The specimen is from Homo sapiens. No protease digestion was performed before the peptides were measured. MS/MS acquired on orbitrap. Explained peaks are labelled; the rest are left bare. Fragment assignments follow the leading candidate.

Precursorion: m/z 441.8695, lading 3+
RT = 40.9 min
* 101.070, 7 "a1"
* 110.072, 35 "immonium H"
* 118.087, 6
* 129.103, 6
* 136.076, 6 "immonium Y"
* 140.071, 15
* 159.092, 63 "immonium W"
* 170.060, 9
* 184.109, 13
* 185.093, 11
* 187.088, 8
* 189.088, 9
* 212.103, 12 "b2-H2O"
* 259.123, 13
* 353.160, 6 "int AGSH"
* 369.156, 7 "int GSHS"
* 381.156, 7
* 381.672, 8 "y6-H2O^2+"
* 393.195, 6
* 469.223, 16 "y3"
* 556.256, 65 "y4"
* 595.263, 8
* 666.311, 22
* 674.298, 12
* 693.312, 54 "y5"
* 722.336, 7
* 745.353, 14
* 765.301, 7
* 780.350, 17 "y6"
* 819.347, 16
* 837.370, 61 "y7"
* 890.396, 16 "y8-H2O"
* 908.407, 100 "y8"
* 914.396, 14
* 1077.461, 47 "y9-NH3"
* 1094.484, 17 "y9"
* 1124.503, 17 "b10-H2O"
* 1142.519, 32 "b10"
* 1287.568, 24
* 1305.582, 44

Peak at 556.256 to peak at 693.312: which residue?
A gap of 137.056 fits histidine (H), residue mass 137.059.

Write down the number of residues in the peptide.
11 residues.

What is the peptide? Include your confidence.
QTWAGSHSMRY (firm, 99%)

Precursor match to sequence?
The m/z should be 441.8681 in theory, so the error is +3.1 ppm.

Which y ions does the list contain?
y3, y4, y5, y6, y7, y8 and y9.